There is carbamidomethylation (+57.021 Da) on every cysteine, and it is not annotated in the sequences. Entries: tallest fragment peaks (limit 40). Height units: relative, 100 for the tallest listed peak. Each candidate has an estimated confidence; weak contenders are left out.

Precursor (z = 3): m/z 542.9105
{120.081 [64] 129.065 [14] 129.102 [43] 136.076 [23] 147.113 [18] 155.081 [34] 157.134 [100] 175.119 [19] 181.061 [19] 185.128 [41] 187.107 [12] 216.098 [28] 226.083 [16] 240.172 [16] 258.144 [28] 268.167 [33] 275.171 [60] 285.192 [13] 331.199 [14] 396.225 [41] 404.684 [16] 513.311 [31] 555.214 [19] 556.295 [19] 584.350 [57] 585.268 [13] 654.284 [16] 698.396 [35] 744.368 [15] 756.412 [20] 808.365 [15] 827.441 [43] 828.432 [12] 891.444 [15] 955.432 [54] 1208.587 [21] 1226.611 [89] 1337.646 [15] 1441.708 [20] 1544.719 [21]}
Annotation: y1+ 175.119; y6+ 808.365; y6++ 404.684; y7+ 955.432; y9++ 585.268; y6-CH4SO+ 744.368; b2-NH3+ 226.083; b5-H2O+ 555.214; b6-H2O+ 654.284; imm. F 120.081
Candidate: QNNTDVFDDM(ox)KQR
Estimated confidence: 90%
Mods: oxidation on M10 | Theoretical neutral mass: 1625.7104 Da | Explained intensity: 21% | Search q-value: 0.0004 | Protein: Beta carbonic anhydrase 5, chloroplastic (BCA5, Q94CE3) | Location: 76-88 | Measured neutral mass: 1625.710 Da | Order not fixed by the main ion series: Q1-T4, D5-V6, D8-Q12

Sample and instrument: This sample is of Arabidopsis thaliana origin. The sample: material: seedlings; time: 14 days; extract: anti-GFP co-immunoprecipitate. Proteins were proteolysed with trypsin. Instrument = Q Exactive. Peaks come from MaxQuant's processed lists, in which most multiply charged fragments are given as 1+.